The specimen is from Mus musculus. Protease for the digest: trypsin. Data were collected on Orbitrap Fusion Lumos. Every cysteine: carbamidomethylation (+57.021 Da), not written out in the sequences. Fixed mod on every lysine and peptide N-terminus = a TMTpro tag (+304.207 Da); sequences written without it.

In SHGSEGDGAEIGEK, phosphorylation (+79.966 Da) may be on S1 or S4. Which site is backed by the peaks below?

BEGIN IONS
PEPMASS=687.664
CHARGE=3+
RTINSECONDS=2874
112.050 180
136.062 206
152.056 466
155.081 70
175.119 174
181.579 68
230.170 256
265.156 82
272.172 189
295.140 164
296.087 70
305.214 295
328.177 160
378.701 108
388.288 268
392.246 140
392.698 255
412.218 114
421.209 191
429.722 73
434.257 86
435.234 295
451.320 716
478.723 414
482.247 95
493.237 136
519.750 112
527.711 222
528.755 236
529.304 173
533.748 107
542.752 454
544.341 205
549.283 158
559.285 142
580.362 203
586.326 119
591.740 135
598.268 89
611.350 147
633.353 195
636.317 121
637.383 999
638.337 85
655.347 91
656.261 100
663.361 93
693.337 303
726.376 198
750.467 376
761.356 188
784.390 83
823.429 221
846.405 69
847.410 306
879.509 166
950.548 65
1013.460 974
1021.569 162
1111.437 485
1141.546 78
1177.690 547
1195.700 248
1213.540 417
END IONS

The evidence from b1 at 392.246, b2 at 529.304 and b3 at 586.326 fits S4 and not S1. SHGS[Phospho]EGDGAEIGEK, modified at S4.

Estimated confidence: 0.99
Ions assigned: {"b2^2+": 265.156, "cleaved tag": 305.214, "b4-H3PO4^2+": 328.177, "b1": 392.246, "b5-H3PO4^2+": 392.698, "b6-H3PO4^2+": 421.209, "y1": 451.320, "b7-H3PO4^2+": 478.723, "b7^2+": 527.711, "b2": 529.304, "b9-H3PO4^2+": 542.752, "y2": 580.362, "b3": 586.326, "b9^2+": 591.740, "y3": 637.383, "b4-H3PO4": 655.347, "b10^2+": 656.261, "y4": 750.467, "b5-H3PO4": 784.390, "y5": 879.509, "y6": 950.548, "b8-H3PO4": 1013.460, "b8": 1111.437, "b10-H3PO4": 1213.540}